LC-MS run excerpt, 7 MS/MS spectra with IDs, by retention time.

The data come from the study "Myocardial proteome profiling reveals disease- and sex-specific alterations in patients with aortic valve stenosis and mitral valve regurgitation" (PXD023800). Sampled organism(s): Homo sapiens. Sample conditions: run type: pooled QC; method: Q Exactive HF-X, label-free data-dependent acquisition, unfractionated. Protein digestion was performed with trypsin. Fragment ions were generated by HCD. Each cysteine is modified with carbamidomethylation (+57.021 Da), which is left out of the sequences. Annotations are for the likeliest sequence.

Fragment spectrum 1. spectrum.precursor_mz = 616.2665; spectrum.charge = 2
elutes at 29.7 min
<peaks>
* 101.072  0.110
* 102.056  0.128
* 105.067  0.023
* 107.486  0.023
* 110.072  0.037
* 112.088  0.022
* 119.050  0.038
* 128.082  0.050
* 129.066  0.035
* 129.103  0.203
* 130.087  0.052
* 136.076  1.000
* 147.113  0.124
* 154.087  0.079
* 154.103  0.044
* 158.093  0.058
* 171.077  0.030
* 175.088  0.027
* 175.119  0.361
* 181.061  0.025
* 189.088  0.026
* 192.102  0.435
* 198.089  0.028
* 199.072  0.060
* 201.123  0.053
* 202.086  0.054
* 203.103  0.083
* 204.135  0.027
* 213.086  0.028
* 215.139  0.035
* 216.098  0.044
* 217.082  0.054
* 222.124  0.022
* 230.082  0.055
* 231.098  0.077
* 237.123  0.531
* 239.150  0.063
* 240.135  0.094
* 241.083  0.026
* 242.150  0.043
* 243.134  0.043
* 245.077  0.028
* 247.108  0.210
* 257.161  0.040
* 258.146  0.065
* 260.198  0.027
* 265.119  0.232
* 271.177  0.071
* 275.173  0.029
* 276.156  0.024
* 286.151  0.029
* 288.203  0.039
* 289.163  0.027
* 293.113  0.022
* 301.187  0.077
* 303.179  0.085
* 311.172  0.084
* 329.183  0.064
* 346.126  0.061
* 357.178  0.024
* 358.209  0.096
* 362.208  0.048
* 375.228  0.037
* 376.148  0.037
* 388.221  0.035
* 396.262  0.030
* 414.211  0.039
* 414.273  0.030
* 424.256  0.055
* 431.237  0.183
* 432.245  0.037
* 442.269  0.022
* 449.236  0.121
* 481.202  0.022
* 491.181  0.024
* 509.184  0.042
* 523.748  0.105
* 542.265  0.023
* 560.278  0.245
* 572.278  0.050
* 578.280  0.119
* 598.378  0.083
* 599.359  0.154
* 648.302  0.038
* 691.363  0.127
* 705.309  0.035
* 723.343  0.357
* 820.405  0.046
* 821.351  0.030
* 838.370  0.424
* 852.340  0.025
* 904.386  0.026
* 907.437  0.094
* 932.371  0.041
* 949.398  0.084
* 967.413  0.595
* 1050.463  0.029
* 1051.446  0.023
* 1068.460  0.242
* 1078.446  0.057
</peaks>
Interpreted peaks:
  175.119 y1 +R
  303.179 y2 +Q
  431.237 y3 +Q
  560.278 y4 +E
  723.343 y5 +Y
  838.370 y6 +D
  967.413 y7 +E
  1068.460 y8 +T
  265.119 b2 +YT
  509.184 b4 +ED
  158.093 y1-NH3
  286.151 y2-NH3
  414.211 y3-NH3
  542.265 y4-H2O
  821.351 y6-NH3
  949.398 y7-H2O
  247.108 b2-H2O
  376.148 b3-H2O
  491.181 b4-H2O
  237.123 a2
  203.103 int TE-CO
  213.086 int TE-H2O
  217.082 int ED-CO
  231.098 int TE
  245.077 int ED
  293.113 int YE
  346.126 int TED
  101.072 imm(Q)
  102.056 imm(E)
  112.088 imm(R-NH3)
  136.076 imm(Y)
Possible sequences:
1. YTEDYEQQR - 99%
PTMs: none | Precursor mass error: +2.6 ppm

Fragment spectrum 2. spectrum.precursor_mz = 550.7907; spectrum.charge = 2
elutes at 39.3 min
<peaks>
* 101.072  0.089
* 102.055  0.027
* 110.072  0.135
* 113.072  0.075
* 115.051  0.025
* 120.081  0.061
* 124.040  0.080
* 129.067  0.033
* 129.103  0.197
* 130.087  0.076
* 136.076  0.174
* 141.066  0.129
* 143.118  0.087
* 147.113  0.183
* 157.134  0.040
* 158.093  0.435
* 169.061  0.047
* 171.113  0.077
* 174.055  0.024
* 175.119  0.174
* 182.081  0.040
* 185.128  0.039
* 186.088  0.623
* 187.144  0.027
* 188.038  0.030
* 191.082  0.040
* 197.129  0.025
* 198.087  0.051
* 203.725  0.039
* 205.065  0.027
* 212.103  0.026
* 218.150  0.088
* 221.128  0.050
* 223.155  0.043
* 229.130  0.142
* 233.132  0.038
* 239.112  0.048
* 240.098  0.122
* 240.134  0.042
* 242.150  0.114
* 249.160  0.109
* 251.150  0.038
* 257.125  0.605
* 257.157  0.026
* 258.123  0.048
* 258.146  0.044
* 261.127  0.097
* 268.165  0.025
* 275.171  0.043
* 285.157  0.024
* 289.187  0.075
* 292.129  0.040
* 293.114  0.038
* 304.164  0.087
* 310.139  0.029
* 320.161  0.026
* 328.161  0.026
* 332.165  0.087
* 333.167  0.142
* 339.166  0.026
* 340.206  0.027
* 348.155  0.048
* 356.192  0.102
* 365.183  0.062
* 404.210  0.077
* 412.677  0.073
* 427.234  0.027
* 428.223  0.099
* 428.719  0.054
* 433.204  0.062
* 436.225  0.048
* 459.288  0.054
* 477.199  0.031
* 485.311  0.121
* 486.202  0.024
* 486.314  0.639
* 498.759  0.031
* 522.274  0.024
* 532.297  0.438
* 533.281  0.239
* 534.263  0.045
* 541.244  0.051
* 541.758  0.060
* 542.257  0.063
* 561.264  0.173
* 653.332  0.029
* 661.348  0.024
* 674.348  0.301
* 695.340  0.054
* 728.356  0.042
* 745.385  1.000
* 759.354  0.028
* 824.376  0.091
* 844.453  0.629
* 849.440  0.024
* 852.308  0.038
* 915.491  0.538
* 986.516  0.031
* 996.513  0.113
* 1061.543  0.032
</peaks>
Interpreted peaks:
  175.119 y1 +R
  304.164 y2 +E
  433.204 y3 +E
  561.264 y4 +Q
  674.348 y5 +L
  745.385 y6 +A
  844.453 y7 +V
  915.491 y8 +A
  186.088 b2 +NA
  257.125 b3 +A
  356.192 b4 +V
  427.234 b5 +A
  728.356 y6-NH3
  169.061 b2-NH3
  239.112 b3-H2O
  240.098 b3-NH3
  339.166 b4-NH3
  158.093 a2
  229.130 a3
  143.118 int AV-CO
  157.134 int AL-CO
  171.113 int AV
  185.128 int AL
  242.150 int LQ
  101.072 imm(Q)
  102.055 imm(E)
Possible sequences:
1. NAAVALQEER - 99%
PTMs: none | Precursor mass error: +4.2 ppm

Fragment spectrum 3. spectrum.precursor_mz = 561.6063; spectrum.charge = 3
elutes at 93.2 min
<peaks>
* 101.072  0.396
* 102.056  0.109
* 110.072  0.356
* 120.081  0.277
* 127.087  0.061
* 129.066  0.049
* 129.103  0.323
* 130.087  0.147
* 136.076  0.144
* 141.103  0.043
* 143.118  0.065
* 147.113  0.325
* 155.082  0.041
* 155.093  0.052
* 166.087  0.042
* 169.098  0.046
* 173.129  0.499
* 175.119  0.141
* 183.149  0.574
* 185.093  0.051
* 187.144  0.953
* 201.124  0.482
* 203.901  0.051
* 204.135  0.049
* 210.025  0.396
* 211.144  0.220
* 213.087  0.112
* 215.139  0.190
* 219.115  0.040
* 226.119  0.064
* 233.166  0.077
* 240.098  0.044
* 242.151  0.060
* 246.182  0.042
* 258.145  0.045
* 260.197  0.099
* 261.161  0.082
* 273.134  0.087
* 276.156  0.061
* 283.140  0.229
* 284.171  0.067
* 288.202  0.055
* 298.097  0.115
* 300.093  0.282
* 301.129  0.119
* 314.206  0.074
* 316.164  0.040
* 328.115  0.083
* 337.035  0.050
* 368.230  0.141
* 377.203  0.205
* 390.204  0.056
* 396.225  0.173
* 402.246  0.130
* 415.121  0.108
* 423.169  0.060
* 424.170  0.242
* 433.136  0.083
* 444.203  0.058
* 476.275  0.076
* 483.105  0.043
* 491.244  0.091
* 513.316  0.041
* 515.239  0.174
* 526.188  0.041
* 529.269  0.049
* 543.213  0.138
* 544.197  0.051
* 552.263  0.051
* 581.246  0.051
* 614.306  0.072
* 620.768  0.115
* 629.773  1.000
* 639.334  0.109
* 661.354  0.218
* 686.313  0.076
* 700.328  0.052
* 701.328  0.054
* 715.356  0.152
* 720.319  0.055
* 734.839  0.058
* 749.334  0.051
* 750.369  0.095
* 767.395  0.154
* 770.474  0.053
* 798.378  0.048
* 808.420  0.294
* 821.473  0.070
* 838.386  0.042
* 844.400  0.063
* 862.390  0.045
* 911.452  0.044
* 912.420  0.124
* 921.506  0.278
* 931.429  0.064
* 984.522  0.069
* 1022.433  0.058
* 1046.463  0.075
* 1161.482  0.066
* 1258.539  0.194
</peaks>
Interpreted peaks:
  147.113 y1 +K
  284.171 y2 +H
  444.203 y3 +C
  515.239 y4 +A
  614.306 y5 +V
  715.356 y6 +T
  844.400 y7 +E
  931.429 y8 +S
  1046.463 y9 +D
  1161.482 y10 +D
  581.246 y10++
  1258.539 y11 +P
  629.773 y11++
  686.313 y12++ +L
  734.839 y13++ +P
  215.139 b2 +TI
  129.103 y1-H2O
  130.087 y1-NH3
  620.768 y11-H2O++
  187.144 a2
  328.115 int PDD
  102.056 imm(E)
  110.072 imm(H)
Possible sequences:
1. TIPLPDDSETVACHK - 99%
PTMs: only the fixed ones | Precursor mass error: -0.6 ppm
Looks chimeric with: TVIFVATGEGK/2 at m/z 561.31, with b2 201.124, y2 204.135, b3 314.206, y5 491.244, y7 661.354, y8 808.420, y9 921.506

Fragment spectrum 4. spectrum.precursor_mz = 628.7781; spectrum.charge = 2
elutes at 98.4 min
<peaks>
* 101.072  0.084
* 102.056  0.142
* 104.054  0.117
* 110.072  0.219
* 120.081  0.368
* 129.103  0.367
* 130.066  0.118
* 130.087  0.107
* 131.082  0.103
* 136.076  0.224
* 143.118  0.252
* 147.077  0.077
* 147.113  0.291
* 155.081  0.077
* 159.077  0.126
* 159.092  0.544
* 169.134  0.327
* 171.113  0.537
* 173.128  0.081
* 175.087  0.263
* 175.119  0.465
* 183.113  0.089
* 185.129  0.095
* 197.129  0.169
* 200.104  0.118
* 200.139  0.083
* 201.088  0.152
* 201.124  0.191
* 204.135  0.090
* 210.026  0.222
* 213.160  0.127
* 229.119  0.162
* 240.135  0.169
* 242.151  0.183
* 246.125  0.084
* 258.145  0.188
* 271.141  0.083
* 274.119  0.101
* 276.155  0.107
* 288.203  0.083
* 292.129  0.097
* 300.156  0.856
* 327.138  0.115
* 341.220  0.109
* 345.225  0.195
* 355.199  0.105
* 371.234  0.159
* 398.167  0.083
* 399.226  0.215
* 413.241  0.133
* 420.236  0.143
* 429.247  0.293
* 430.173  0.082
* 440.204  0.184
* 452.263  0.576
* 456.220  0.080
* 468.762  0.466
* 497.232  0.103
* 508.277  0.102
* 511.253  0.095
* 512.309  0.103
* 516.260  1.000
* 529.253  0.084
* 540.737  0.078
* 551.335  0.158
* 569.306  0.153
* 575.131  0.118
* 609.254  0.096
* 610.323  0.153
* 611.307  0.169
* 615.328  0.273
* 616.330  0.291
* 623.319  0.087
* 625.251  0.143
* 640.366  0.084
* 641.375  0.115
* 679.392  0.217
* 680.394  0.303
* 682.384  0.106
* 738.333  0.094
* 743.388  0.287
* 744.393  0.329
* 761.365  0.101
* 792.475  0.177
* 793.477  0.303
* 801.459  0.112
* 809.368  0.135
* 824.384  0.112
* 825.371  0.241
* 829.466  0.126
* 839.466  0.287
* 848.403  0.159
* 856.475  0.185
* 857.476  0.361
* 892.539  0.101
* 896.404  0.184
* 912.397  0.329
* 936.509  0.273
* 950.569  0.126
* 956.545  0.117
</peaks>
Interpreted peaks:
  147.113 y1 +K
  276.155 y2 +E
  625.251 y5 +SM(ox)D
  738.333 y6 +L
  825.371 y7 +S
  912.397 y8 +S
  159.077 b2 +AS
  129.103 y1-H2O
  130.087 y1-NH3
  258.145 y2-H2O
  761.365 y7-CH4SO
  848.403 y8-CH4SO
  540.737 y9-H2O++
  131.082 a2
  102.056 imm(E)
  104.054 imm(M)
  159.092 imm(W)
Possible sequences:
1. ASWSSLSM(ox)DEK - 90%
PTMs: oxidation on M8 | Precursor mass error: +2.1 ppm
Looks chimeric with: VAEVLQVPPM(ox)R/2 at m/z 627.85, with b2 171.113, y1 175.119, b3 300.156, b4 399.226, b5 512.309, y4 516.260, y5 615.328, b6 640.366, y6 743.388, y7 856.475

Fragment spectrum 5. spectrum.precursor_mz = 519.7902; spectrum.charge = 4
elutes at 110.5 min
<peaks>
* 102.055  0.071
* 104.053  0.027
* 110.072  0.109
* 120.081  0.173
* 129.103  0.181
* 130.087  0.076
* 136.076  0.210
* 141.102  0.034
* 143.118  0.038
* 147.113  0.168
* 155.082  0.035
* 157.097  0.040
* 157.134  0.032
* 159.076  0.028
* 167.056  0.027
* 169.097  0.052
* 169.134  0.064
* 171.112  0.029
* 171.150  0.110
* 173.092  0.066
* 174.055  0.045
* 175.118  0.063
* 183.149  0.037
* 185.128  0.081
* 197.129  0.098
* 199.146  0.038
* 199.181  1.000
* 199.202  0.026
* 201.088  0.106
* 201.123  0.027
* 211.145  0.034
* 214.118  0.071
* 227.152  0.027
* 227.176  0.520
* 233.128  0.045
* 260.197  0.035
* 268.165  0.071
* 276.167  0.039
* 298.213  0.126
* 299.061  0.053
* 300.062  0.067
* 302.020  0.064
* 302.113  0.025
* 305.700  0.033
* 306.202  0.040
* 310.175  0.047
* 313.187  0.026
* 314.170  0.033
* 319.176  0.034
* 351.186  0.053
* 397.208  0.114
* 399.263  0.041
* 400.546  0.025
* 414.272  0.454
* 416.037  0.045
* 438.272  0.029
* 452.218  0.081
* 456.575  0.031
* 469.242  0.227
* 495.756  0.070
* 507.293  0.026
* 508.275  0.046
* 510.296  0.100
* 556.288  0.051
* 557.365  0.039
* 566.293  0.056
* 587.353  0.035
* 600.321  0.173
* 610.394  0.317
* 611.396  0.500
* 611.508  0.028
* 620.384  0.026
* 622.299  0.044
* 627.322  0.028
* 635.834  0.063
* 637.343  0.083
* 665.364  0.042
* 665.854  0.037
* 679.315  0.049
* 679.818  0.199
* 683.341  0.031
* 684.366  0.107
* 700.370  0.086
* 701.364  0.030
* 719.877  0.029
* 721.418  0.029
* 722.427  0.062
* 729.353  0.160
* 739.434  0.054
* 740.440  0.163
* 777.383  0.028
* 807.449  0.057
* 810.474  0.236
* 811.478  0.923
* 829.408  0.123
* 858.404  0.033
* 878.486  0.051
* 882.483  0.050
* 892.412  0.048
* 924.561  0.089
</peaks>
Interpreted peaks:
  175.118 y1 +R
  637.343 y5
  319.176 y5++
  807.449 y7 +GL
  878.486 y8 +A
  508.275 y9++ +H
  600.321 y11++ +PS
  400.546 y11+++
  635.834 y12++ +A
  684.366 y13++ +P
  456.575 y13+++
  719.877 y14++ +A
  211.145 b2 +LP
  438.272 b5 +VAG
  310.175 y5-H2O++
  627.322 y12-NH3++
  620.384 b7-H2O
  183.149 a2
  102.055 imm(E)
  110.072 imm(H)
Possible sequences:
1. LPVAGLSAPAPSHAGLPVHER - 90%
PTMs: none | Precursor mass error: +2.0 ppm
Looks chimeric with: LLAEPVPGIK/2 at m/z 518.83, with y1 147.113, b2 227.176, y2 260.197, b3 298.213, y4 414.272, y6 610.394, y7 739.434, y8 810.474

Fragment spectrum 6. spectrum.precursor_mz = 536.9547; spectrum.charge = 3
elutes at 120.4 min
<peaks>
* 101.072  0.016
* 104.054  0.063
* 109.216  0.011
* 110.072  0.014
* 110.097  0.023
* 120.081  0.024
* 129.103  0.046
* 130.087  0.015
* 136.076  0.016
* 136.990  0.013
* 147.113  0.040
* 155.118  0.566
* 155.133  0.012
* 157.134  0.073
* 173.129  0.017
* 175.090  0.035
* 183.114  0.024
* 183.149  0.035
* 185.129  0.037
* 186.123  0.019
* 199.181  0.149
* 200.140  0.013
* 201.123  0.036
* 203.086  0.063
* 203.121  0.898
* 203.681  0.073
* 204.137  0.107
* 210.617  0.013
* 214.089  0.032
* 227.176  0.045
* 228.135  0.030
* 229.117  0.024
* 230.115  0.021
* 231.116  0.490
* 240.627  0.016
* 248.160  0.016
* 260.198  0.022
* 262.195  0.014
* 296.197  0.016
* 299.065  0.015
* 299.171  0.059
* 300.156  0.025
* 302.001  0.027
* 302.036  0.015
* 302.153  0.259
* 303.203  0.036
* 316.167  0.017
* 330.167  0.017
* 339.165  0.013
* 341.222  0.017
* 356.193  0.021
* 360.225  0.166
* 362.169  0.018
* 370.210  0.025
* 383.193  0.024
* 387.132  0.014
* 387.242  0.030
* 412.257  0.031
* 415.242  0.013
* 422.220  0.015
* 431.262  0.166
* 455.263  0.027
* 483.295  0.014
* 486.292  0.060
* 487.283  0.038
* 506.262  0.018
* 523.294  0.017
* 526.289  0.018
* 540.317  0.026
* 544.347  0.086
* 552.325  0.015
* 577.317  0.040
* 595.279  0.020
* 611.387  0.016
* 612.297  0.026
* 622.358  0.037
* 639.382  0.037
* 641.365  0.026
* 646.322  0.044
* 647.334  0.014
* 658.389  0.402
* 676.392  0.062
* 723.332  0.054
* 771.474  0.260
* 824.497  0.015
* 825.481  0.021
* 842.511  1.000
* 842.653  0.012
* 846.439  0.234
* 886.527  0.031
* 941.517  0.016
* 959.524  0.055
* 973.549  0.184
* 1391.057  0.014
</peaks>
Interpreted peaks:
  147.113 y1 +K
  248.160 y2 +T
  577.317 y5 +TEV
  676.392 y6 +V
  886.527 y8 +PI
  383.193 b4
  595.279 b6 +PD
  723.332 b7 +Q
  129.103 y1-H2O
  130.087 y1-NH3
  101.072 imm(Q)
Possible sequences:
1. VPDAPDQPIVTEVTK - 90%
PTMs: none | Precursor mass error: +1.0 ppm

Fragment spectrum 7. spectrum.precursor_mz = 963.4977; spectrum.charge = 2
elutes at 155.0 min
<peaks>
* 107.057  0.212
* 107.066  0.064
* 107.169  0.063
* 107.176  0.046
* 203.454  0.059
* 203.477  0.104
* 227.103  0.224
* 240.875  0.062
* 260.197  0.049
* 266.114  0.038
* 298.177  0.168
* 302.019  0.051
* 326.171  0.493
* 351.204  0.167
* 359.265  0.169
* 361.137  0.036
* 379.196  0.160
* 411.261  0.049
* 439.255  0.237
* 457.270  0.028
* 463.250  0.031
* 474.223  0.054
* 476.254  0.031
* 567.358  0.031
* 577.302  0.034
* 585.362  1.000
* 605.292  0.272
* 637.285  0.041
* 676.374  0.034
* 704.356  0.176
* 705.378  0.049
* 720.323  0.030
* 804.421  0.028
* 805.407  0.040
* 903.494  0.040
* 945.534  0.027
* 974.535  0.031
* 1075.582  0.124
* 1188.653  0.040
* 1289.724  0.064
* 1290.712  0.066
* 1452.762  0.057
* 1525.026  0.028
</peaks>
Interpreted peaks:
  463.250 y5
  804.421 y8 +NNL
  903.494 y9 +V
  974.535 y10 +A
  1075.582 y11 +T
  1188.653 y12 +I
  1289.724 y13 +T
  1452.762 y14 +Y
  361.137 b4
  474.223 b5 +L
  637.285 b6 +Y
  720.323 b7-H2O
Possible sequences:
1. SDTGLYTITAVNNLGTASK - 90%
PTMs: none | Precursor mass error: +3.5 ppm